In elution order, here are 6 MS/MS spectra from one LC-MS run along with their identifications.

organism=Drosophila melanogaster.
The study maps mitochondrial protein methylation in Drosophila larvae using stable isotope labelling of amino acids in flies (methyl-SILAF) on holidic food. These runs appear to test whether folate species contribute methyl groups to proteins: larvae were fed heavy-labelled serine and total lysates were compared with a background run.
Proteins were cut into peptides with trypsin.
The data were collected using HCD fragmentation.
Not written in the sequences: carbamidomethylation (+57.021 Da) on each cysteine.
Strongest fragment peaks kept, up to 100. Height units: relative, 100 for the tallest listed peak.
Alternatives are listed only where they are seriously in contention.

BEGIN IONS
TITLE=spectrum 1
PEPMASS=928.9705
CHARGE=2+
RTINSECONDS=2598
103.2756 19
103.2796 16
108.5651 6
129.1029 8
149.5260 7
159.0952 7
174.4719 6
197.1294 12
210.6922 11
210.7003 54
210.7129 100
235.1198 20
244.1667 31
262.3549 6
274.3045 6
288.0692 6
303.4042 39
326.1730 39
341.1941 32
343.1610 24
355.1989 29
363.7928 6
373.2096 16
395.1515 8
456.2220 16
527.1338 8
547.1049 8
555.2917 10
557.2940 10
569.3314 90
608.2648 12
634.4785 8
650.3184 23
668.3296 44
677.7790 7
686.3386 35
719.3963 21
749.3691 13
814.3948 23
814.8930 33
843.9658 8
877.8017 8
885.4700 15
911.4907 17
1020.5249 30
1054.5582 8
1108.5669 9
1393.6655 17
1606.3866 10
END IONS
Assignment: TKPHCNVGTIGHVDHGK
Chance of being right: 90%
Other candidates: none found
Labelled peaks:
341.19	y3 +HGK
456.22	y4 +D
555.29	y5 +V
749.37	y7 +GH
1020.52	y10 +GTI
1393.67	y13 +CNV
814.39	y15 2+ +PH
1108.57	b10
129.10	y1-H2O
814.89	y15 2+ isotope

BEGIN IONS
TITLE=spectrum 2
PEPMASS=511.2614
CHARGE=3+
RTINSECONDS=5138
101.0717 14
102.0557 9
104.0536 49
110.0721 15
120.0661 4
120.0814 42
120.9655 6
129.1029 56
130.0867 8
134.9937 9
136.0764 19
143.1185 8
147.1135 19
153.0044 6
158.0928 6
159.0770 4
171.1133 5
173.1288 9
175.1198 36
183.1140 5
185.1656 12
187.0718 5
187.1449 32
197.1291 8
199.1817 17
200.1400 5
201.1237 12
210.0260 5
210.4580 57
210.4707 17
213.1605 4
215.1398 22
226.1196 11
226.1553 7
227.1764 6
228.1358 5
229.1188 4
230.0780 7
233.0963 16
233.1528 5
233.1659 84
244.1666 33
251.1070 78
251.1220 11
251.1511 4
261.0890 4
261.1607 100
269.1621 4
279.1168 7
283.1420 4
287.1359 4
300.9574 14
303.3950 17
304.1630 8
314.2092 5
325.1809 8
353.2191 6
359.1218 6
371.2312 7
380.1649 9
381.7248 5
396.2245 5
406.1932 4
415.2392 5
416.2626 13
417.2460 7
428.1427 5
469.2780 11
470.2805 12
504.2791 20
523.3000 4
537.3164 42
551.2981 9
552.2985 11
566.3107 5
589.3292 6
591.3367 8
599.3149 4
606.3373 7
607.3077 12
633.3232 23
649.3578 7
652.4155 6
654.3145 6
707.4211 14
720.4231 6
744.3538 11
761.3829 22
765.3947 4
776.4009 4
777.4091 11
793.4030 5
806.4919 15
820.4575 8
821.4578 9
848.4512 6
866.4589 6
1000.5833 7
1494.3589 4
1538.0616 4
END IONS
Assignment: IINDESVQESLER
Chance of being right: 90%
Other candidates: none found
Labelled peaks:
175.12	y1 +R
304.16	y2 +E
417.25	y3 +L
504.28	y4 +S
633.32	y5 +E
761.38	y6 +Q
227.18	b2 +II
158.09	y1-NH3
287.14	y2-NH3
744.35	y6-NH3
654.31	b6-H2O
199.18	a2
101.07	immonium Q
102.06	immonium E

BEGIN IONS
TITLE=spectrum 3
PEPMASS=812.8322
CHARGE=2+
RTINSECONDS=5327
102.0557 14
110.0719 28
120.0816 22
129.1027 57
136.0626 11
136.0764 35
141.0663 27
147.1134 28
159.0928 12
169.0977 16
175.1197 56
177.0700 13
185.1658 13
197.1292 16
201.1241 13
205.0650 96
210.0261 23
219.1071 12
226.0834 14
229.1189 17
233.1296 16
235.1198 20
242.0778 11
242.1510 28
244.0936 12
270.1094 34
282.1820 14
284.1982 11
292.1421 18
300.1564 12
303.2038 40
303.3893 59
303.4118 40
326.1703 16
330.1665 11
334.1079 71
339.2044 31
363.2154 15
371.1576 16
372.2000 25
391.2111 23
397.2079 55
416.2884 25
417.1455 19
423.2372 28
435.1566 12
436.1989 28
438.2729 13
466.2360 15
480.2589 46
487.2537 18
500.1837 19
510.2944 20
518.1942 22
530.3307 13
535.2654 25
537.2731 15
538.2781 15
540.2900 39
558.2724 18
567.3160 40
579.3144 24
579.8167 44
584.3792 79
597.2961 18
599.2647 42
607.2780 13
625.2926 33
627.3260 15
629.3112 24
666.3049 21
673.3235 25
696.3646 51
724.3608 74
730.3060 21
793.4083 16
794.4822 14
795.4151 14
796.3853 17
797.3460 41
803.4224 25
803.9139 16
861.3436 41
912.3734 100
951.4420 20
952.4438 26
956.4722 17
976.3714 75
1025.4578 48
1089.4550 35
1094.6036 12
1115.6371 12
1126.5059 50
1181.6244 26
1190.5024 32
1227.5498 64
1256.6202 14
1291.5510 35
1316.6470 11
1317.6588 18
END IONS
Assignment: M[Oxidation]GETTIDMMYGGM[Oxidation]R
Chance of being right: 99%
Other candidates: none found
Labelled peaks:
175.12	y1 +R
436.20	y4 +GGM[Oxidation]
599.26	y5 +Y
730.31	y6 +M
861.34	y7 +M
976.37	y8 +D
1089.46	y9 +I
1190.50	y10 +T
1291.55	y11 +T
205.07	b2 +M[Oxidation]G
334.11	b3 +E
435.16	b4 +T
372.20	y4-CH4SO
535.27	y5-CH4SO
666.30	y6-CH4SO
797.35	y7-CH4SO
912.37	y8-CH4SO
1025.46	y9-CH4SO
1126.51	y10-CH4SO
1227.55	y11-CH4SO
141.07	b2-CH4SO
270.11	b3-CH4SO
371.16	b4-CH4SO
417.15	b4-H2O
518.19	b5-H2O
177.07	a2
330.17	int(TID)
102.06	immonium E
136.08	immonium Y

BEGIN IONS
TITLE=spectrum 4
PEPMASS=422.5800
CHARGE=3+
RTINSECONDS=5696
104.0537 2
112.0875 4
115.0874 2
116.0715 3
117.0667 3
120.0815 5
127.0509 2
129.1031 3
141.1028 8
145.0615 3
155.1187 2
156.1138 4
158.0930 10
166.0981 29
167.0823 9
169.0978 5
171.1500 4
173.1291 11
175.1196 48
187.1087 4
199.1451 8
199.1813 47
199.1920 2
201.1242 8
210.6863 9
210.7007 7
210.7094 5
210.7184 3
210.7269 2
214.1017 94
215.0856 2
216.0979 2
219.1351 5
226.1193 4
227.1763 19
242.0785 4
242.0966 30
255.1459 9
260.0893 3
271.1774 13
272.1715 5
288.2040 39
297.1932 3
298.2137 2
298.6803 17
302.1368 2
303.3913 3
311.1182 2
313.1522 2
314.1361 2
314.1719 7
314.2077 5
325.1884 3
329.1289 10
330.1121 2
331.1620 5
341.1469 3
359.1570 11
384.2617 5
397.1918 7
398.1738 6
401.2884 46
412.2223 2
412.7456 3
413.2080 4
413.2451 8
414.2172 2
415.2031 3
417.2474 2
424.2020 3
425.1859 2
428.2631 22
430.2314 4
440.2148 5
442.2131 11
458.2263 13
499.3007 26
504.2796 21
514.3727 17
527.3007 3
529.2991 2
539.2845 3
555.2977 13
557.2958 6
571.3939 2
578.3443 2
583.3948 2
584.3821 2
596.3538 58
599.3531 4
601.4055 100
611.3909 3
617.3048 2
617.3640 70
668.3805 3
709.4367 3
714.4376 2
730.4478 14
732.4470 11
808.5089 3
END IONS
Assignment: GSDVVVIPAGVPR
Chance of being right: 99%
Other candidates: none found
Labelled peaks:
175.12	y1 +R
272.17	y2 +P
428.26	y4 +GV
499.30	y5 +A
596.35	y6 +P
298.68	y6 2+
709.44	y7 +I
808.51	y8 +V
145.06	b2 +GS
260.09	b3 +D
359.16	b4 +V
458.23	b5 +V
557.30	b6 +V
158.09	y1-NH3
255.15	y2-NH3
127.05	b2-H2O
242.08	b3-H2O
341.15	b4-H2O
440.21	b5-H2O
539.28	b6-H2O
117.07	a2
331.16	a4
430.23	a5
529.30	a6
226.12	int(PAG)
298.21	int(VVV)
302.14	int(SDV)
314.17	int(DVV)
325.19	int(PAGV)
112.09	immonium R-NH3

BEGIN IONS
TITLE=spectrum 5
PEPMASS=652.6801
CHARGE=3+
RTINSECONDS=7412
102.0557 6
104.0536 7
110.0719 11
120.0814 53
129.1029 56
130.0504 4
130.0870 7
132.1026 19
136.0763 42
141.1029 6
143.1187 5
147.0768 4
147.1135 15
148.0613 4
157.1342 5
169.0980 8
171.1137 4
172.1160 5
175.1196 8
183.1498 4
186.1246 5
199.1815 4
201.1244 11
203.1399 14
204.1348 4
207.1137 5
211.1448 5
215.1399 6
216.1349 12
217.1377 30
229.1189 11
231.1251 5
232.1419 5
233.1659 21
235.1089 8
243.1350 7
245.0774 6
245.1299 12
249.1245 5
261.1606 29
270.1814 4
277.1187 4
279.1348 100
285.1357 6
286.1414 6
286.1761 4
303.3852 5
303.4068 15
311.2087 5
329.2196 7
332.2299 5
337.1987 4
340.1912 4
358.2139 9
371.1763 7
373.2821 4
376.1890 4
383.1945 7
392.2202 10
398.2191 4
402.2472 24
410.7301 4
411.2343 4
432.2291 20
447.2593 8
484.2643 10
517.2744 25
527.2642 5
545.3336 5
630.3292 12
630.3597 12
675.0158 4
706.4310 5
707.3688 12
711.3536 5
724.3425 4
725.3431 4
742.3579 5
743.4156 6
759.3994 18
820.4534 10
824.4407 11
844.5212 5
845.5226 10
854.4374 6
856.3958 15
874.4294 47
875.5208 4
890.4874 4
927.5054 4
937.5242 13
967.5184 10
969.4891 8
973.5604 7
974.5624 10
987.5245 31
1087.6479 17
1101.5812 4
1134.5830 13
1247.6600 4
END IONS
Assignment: HFIENTNLPFLPTPMGK
Chance of being right: 90%
Other candidates: none found
Labelled peaks:
147.11	y1 +K
204.13	y2 +G
432.23	y4 +PM
630.33	y6 +PT
743.42	y7 +L
890.49	y8 +F
285.14	b2 +HF
398.22	b3 +I
527.26	b4 +E
742.36	b6 +NT
856.40	b7 +N
969.49	b8 +L
129.10	y1-H2O
130.09	y1-NH3
186.12	y2-H2O
724.34	b6-H2O
102.06	immonium E
104.05	immonium M
110.07	immonium H
120.08	immonium F
Likely interfering peptide: SKLESLVGDLIK/2 at m/z 651.39, with b2 216.13, b3 329.22, y3 373.28, y5 545.33, y8 844.52, y9 973.56

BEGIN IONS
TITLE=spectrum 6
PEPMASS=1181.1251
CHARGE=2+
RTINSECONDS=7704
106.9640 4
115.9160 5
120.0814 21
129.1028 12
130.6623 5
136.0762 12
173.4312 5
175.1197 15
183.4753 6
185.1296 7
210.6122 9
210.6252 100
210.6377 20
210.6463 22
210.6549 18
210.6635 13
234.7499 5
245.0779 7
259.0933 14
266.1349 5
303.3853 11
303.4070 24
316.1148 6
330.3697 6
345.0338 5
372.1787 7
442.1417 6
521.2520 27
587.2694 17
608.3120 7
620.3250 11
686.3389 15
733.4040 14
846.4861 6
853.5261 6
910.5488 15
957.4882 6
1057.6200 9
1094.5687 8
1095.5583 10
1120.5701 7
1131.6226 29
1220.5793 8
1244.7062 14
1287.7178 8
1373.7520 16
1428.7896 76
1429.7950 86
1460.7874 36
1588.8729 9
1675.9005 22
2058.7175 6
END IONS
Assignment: ALSDAEVSKSEIGEVLLVGGMTR
Chance of being right: 99%
Other candidates: none found
Labelled peaks:
175.12	y1 +R
521.25	y5
620.33	y6 +V
733.40	y7 +L
846.49	y8 +L
1131.62	y11 +GEV
1244.71	y12 +I
1373.75	y13 +E
1460.79	y14 +S
1588.87	y15 +K
1675.90	y16 +S
185.13	b2 +AL
587.27	b6
686.34	b7 +V
316.11	int(DAE)